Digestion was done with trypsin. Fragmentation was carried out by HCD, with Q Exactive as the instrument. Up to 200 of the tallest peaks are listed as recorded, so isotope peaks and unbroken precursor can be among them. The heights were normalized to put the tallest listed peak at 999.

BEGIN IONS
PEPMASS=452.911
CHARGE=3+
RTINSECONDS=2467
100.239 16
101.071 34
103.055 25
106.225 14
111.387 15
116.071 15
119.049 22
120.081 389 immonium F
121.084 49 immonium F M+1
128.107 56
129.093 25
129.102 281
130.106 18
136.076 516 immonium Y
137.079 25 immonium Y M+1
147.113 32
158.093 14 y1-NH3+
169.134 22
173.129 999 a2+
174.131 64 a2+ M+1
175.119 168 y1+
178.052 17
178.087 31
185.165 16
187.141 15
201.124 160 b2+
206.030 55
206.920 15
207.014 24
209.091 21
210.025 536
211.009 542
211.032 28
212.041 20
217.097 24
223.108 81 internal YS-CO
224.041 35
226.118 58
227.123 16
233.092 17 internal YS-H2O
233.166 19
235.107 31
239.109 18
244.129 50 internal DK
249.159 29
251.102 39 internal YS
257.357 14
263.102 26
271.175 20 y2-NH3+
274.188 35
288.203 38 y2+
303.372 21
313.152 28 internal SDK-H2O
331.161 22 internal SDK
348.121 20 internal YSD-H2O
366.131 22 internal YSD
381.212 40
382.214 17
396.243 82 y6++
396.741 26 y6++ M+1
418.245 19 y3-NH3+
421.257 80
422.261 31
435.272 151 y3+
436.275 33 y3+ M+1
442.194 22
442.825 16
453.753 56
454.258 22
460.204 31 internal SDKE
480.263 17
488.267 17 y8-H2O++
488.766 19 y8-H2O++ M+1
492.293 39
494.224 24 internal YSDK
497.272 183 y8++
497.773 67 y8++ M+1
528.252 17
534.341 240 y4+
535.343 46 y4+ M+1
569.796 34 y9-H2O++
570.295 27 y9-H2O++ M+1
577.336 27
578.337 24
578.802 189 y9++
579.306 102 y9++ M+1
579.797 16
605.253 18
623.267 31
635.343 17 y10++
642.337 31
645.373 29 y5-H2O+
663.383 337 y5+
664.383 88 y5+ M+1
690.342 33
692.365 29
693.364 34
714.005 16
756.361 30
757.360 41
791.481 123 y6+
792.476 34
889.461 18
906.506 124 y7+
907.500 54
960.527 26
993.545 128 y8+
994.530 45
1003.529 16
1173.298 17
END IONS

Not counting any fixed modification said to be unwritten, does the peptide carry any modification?
No modifications to list.

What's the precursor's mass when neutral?
The expression (m/z − 1.00728) × 3 evaluates to 1355.711 Da.

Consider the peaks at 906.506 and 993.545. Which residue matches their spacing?
For a gap of 87.039, the match is serine (S), with residue mass 87.032.

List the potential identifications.
SLYSDKEVFIR
Reliability: firm
Close rivals: n/a

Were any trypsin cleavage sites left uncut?
Cleavage was missed after K6, for a total of 1.

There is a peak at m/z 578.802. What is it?
Peak m/z 578.802 -> y9++: the last 9 residues (YSDKEVFIR), charge 2+.